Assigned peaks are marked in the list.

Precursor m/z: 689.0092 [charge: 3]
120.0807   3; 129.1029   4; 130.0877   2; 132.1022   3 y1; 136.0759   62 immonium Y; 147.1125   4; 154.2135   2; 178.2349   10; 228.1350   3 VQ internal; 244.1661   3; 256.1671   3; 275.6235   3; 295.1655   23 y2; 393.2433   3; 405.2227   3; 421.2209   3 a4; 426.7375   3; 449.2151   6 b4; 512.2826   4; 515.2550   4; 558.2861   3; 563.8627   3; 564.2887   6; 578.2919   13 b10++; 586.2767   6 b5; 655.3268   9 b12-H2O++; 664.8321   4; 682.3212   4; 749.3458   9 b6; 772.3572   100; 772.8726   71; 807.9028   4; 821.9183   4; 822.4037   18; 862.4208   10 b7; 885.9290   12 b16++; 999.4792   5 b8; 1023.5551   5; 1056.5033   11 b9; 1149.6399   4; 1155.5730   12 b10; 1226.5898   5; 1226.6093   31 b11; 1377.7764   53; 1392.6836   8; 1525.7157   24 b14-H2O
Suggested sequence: [Gln->pyro-Glu]-QLSHHYLHGVATTDVQYL
Conf.: very strong, 99%
Other candidates: -
Chemical formula: C94H137N25O28
Calculated monoisotopic mass: 2064.0065 Da
Mass error: -0.3 ppm
Intensity explained: 41%
Taxon: Trichoplusia ni
Precursor neutral mass: 2064.006 Da
Order not fixed by the main ion series: Q1-H4, T12-Q16

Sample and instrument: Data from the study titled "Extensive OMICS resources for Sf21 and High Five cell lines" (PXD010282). Species in the dataset: Spodoptera frugiperda and Trichoplusia ni. Sample conditions: strain: High Five; material: cells; extract: tryptic peptides, high pH reversed-phase prefractionated; method: MaxQuant Andromeda peak list, HCD FTMS. Peptides were generated by digestion with trypsin. The peak lists were processed by MaxQuant, which moves fragments of known charge to their 1+ m/z.